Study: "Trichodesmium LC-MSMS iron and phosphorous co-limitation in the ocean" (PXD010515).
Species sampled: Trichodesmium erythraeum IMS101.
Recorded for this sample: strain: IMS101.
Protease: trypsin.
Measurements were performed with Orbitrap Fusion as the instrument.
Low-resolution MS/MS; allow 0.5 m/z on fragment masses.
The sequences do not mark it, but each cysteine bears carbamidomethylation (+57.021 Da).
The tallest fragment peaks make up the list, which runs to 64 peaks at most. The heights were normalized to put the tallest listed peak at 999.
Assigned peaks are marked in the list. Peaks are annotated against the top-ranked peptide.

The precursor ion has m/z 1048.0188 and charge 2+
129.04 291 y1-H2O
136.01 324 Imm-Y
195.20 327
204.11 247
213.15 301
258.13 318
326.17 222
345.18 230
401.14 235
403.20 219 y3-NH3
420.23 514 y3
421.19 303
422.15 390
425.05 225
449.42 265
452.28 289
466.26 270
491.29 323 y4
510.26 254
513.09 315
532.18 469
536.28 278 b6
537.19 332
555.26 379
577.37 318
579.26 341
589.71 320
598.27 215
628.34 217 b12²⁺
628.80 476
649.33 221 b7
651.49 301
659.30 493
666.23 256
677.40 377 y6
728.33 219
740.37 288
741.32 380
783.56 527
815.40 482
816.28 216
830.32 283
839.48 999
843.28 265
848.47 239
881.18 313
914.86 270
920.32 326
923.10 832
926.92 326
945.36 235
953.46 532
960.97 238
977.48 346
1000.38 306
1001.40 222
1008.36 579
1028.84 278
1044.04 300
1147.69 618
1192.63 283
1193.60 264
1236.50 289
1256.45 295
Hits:
1. VNAGHGLTYENVYSVACLK (90%)
Modified residues: only the fixed ones
Monoisotopic mass: 2094.0204 Da
Precursor mass error: +1.3 ppm
Explained intensity: 13%
Backbone bonds with an ion: 6 of 18
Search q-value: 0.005
Protein match: Pyridoxine 5'-phosphate synthase (pdxJ, Q10X41)
Measured neutral mass: 2094.023 Da
Residues whose order the peaks leave open: V1-G6, T8-V12, S14-V15, C17-K19